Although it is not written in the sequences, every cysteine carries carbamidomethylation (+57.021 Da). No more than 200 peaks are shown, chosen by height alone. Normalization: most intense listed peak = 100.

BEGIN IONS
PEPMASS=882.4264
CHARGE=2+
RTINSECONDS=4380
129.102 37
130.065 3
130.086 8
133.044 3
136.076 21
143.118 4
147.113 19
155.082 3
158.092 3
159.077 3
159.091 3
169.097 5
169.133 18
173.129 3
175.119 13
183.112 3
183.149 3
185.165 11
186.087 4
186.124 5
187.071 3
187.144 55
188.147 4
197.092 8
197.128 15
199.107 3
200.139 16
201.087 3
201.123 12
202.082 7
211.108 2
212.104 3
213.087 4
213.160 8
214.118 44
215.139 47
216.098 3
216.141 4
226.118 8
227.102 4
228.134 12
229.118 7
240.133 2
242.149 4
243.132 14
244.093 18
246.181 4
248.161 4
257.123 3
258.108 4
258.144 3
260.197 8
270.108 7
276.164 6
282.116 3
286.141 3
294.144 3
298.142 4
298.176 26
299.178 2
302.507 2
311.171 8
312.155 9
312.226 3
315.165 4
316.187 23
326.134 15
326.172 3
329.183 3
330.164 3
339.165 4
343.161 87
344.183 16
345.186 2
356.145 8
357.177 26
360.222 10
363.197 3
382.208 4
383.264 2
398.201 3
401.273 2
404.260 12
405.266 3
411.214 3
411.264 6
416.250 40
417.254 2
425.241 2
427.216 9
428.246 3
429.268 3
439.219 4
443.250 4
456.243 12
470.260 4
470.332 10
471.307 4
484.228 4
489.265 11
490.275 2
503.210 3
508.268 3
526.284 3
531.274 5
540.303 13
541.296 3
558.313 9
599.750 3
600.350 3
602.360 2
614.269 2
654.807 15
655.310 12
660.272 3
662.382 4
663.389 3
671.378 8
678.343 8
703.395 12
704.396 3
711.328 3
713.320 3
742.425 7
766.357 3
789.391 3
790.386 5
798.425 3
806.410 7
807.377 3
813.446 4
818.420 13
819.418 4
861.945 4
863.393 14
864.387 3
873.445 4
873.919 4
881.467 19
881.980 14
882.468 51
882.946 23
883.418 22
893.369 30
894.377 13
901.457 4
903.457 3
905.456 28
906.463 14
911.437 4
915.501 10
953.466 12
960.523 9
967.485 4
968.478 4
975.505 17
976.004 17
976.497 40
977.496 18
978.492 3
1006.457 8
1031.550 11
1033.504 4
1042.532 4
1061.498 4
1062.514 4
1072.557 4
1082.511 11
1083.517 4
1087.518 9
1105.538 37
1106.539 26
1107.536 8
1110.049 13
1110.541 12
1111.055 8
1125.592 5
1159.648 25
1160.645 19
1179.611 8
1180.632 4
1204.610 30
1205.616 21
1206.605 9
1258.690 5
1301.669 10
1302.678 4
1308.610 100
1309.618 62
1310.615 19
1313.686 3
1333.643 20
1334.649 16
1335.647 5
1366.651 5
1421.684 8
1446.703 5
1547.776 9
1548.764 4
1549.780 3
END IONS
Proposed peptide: VNELPEEFQFDPATK
Match confidence: 0.99
Chemical formula: C80H118N18O27
Bonds covered: 11 of 14
Neutral mass: 1762.838 Da
Fragment ions:
* 129.102 = y1-H2O
* 130.086 = y1-NH3
* 147.113 = y1
* 186.124 = a2
* 197.092 = b2-NH3
* 214.118 = b2
* 248.161 = y2
* 315.165 = a3
* 326.134 = b3-NH3
* 339.165 = int(NEL-H2O)
* 343.161 = b3
* 356.145 = int(PEE)
* 357.177 = int(NEL)
* 416.250 = y4
* 417.254 = y4 isotope
* 428.246 = a4
* 439.219 = b4-NH3
* 456.243 = b4
* 503.210 = int(PEEF)
* 531.274 = y5
* 654.807 = y11++
* 655.310 = y11++ isotope
* 678.343 = y6
* 806.410 = y7
* 873.919 = precursor-NH3++
* 953.466 = y8
* 1082.511 = y9
* 1083.517 = y9 isotope
* 1308.610 = y11
* 1309.618 = y11 isotope
* 1310.615 = y11 2nd isotope
* 1421.684 = y12

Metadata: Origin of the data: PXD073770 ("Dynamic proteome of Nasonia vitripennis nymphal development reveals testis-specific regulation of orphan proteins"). Organism of origin: Nasonia vitripennis. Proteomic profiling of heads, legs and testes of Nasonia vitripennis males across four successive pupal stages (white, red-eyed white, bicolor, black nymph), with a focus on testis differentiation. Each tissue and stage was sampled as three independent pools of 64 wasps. Proteolysis: trypsin. The experiment used Q Exactive HF as its mass spectrometer.